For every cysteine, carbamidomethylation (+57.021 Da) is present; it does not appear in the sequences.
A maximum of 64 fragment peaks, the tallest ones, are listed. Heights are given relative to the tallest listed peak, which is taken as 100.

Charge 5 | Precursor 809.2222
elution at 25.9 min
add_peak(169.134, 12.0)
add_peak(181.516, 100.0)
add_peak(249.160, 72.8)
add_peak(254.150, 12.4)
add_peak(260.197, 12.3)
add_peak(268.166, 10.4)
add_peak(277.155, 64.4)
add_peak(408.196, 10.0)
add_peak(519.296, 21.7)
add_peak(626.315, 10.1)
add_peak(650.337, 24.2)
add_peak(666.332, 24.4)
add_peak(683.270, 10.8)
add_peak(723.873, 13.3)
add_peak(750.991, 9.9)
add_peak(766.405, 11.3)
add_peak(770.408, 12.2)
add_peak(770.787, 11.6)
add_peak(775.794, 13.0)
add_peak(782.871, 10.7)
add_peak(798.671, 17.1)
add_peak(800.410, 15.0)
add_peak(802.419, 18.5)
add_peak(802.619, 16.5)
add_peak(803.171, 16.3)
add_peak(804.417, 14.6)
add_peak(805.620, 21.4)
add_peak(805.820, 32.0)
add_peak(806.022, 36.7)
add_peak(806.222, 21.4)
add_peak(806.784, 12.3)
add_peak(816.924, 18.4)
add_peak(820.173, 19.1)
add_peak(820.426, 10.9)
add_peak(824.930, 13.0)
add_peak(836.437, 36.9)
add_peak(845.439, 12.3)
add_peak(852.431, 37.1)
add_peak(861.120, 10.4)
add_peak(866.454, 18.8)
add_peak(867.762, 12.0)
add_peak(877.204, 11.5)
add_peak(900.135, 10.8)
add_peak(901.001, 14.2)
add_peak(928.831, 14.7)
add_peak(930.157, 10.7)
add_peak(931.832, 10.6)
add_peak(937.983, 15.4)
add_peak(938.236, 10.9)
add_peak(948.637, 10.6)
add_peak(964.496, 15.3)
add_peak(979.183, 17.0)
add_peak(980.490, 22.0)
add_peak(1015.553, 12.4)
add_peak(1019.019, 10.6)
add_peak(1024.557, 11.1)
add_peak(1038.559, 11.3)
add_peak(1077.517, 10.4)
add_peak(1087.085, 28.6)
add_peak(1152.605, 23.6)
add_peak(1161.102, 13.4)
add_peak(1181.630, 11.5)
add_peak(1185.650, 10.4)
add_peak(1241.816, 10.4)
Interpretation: IYM[+15.9949]SGDLPEGNVRPKDKELVAPVAPVGTQQSVMMQIK
Match probability: 50%
Next best: IYMSGDLPEGNVRPKDKELVAPVAPVGTQQSVM[+15.9949]MQIK - 5%
Fragment annotation (top candidate):
mz,ion
249.160,a2
277.155,b2
836.437,y7
806.022,precursor-NH3^5 isotope
805.820,precursor-NH3^5
650.337,y5
519.296,y4
806.222,precursor-NH3^5 2nd isotope
805.620,precursor-H2O^5
964.496,y8
800.410,y15-NH3^2
723.873,y13^2
254.150,internal PVG
260.197,y2
683.270,b6
268.166,internal VAP

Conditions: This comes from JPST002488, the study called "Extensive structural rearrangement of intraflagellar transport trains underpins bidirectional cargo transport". Organism(s): Chlamydomonas reinhardtii. Sample details: strain: CC-4422 (dhc1b-3, mt+); genotype: dhc1b-3 temperature-sensitive dynein-2 heavy chain mutant; material: cilia; treatment: 34 °C for 10 hours, in situ DSSO cross-linking; medium: Tris-acetate-phosphate (TAP); extract: DSSO cross-linked peptides, size exclusion chromatography fraction; fraction: SEC B2. The proteins were cleaved with trypsin. Source instrument: Orbitrap Eclipse.